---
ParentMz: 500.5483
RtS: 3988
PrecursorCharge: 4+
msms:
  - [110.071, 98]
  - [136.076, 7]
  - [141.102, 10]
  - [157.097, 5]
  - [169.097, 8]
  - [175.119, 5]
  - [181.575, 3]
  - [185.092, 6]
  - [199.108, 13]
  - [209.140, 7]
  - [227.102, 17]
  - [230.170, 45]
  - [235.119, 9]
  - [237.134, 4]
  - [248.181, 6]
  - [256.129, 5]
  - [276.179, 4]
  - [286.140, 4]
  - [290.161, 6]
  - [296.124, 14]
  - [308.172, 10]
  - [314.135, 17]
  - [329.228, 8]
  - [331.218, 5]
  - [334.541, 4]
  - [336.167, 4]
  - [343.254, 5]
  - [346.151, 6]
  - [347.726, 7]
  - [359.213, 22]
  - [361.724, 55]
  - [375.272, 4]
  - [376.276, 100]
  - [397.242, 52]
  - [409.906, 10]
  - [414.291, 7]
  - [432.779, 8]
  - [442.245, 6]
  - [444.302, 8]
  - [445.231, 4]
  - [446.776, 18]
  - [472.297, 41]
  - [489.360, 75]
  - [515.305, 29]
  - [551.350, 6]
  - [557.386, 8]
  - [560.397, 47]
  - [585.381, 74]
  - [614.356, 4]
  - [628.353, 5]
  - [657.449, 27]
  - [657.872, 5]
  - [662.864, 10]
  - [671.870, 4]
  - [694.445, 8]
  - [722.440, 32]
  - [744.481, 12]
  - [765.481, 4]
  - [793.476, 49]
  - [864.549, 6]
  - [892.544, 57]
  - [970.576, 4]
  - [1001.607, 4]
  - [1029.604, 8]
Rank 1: (+229.16)-ELLHAVHPESPALK(+229.16)
Confidence: almost certain
Modifications: a TMT 6/10/11-plex tag on the N-terminus and a TMT 6/10/11-plex tag on K14 | Chemical formula: C86[13C]8H153N21[15N]2O24 | Calculated mass: 1998.1668 Da | Error: -1.3 ppm | Intensity explained: 90% | Bond coverage: 12 of 13 | Organism: Mus musculus | Measured neutral mass: 1998.164 Da | Stretches of unproven order: P8-E9
What each peak is: 376.276 (y1 +K(+229.16)), 489.360 (y2 +L), 560.397 (y3 +A), 657.449 (y4 +P), 329.228 (y4++), 744.481 (y5 +S), 970.576 (y7 +PE), 359.213 (b1 +(+229.16)-E), 472.297 (b2 +L), 585.381 (b3 +L), 722.440 (b4 +H), 361.724 (b4++), 793.476 (b5 +A), 397.242 (b5++), 892.544 (b6 +V), 446.776 (b6++), 1029.604 (b7 +H), 515.305 (b7++), 628.353 (b9++ +PE), 671.870 (b10++ +S), 662.864 (b10-H2O++), 331.218 (a1), 444.302 (a2), 557.386 (a3), 694.445 (a4), 765.481 (a5), 864.549 (a6), 1001.607 (a7), 141.102 (PA-CO internal), 157.097 (SP-CO internal), 169.097 (PA internal), 185.092 (SP internal), 199.108 (PE-CO internal), 209.140 (VH-CO internal), 227.102 (PE internal), 235.119 (HP internal), 237.134 (VH internal), 256.129 (SPA internal), 296.124 (PES-H2O internal), 308.172 (HAV internal), 314.135 (PES internal), 445.231 (HAVH internal), 110.071 (imm H), 230.170 (cleaved tag)

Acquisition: The sample analysed here came from Mus musculus. The sample: strain: C57BL/6J background; material: hippocampus; time: postnatal day 20; extract: total proteome (phospho-enrichment flow-through), high-pH reversed-phase fraction; tmt mix: 5 control and 5 Ndr1/2 double knockout hippocampi; fraction: high-pH fraction 4. Protease used: trypsin. Acquisition details: instrument Orbitrap Eclipse, fragmentation HCD.